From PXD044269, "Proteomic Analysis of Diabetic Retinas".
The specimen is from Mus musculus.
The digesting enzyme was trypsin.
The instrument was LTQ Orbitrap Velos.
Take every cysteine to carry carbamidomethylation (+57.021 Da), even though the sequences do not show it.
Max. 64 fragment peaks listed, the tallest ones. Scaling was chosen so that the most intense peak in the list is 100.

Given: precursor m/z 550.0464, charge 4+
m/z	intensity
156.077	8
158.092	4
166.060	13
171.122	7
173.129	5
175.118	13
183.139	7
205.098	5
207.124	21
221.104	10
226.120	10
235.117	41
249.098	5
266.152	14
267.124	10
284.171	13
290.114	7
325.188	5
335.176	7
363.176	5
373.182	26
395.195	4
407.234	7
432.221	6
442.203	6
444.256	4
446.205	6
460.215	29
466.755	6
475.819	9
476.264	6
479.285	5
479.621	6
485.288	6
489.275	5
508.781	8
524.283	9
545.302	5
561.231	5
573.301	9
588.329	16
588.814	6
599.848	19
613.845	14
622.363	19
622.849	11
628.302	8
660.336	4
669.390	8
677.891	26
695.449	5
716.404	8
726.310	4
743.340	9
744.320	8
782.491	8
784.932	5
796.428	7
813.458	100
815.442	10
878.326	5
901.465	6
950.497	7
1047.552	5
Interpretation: RTDSLSSLRPIKVDSQEHK as its M+1 isotope, 0.65; alternatively RTDSLSSLRPIKVDSQ(+0.98)EHK, 0.20
The extra dalton could be deamidation or an isotope peak.
From protein: Beta-crystallin B2 (Crybb2, P62696); Residues: 90-108; Species: Mus musculus; Measured neutral mass: 2196.156 Da (M+1 peak)
Identified fragments, assuming the first:
y2: 284.171
y5: 628.302
y6: 743.340
b3: 373.182
b4: 460.215
b5: 573.301
b6: 660.336
b9 2+: 508.781
b11 2+: 613.845
b12 2+: 677.891
b13 3+: 485.288
b14 2+: 784.932
y6-NH3: 726.310
y12-H2O 2+: 716.404
b4-H2O: 442.203
b12-NH3 2+: 669.390
a4: 432.221
precursor-H2O 4+: 545.302
internal-SSLR: 444.256